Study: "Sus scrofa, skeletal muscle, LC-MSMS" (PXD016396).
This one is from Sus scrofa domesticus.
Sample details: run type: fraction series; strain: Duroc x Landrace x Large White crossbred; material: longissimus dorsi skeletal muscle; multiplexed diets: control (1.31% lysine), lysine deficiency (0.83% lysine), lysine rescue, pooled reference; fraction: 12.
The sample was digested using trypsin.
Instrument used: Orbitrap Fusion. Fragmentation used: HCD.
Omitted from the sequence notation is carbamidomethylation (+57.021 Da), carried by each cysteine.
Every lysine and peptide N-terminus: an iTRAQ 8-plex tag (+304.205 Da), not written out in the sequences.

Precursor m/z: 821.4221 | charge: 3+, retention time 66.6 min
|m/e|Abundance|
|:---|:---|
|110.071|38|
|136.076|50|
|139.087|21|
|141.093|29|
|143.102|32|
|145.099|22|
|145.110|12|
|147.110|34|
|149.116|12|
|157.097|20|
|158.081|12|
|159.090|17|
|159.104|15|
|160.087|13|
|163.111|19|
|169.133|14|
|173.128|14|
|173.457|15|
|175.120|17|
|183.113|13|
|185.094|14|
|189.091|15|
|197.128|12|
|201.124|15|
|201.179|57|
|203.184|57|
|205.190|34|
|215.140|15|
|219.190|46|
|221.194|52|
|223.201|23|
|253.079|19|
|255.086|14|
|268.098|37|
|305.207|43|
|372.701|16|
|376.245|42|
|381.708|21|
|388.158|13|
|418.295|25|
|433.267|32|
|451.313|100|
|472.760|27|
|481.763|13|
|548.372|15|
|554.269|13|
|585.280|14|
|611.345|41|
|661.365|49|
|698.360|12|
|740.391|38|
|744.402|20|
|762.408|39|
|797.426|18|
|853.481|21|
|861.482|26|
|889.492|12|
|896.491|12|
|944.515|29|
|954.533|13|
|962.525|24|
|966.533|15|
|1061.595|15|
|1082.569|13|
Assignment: AGPMTVTVGETCTLECK (very strong)
Formula: C89[13C]14H176N26[15N]2O34S3
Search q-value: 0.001
Order not shown by the fragments: P3-M4, G9-C12
What each peak is: 376.245 [b1], 433.267 [b2], 451.313 [y1], 611.345 [y2], 661.365 [b4], 740.391 [y3], 744.402 [b5-H2O], 762.408 [b5], 853.481 [y4], 861.482 [b6], 944.515 [b7-H2O], 954.533 [y5], 962.525 [b7], 1061.595 [b8]